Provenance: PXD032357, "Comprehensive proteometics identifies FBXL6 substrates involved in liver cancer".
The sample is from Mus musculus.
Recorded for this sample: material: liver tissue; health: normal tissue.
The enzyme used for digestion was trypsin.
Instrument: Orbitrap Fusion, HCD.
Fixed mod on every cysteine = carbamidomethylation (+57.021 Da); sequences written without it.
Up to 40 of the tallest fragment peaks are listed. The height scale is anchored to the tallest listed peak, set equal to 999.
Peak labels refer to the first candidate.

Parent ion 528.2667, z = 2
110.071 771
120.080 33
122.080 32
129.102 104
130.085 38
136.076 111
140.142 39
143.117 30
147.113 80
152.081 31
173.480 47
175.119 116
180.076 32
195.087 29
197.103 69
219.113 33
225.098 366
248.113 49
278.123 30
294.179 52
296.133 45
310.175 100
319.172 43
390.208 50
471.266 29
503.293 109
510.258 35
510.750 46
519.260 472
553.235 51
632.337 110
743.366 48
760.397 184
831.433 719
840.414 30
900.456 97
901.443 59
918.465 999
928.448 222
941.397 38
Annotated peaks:
- 175.119: y1
- 319.172: y3
- 390.208: y4
- 503.293: y5
- 632.337: y6
- 760.397: y7
- 831.433: y8
- 918.465: y9
- 225.098: b2
- 296.133: b3
- 553.235: b5
- 743.366: y7-NH3
- 900.456: y9-H2O
- 901.443: y9-NH3
- 278.123: b3-H2O
- 197.103: a2
- 519.260: precursor-H2O++
- 110.071: imm(H)
Top hit: HSAQELAGSR (prob. 0.99)
Mods: none; Elemental formula: C42H70N16O16; Bonds covered: 8 of 9; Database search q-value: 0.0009; Protein match: Hydroxymethylglutaryl-CoA synthase, mitochondrial (Hmgcs2, P54869); Protein's organism: Mus musculus; Measured neutral mass: 1054.519 Da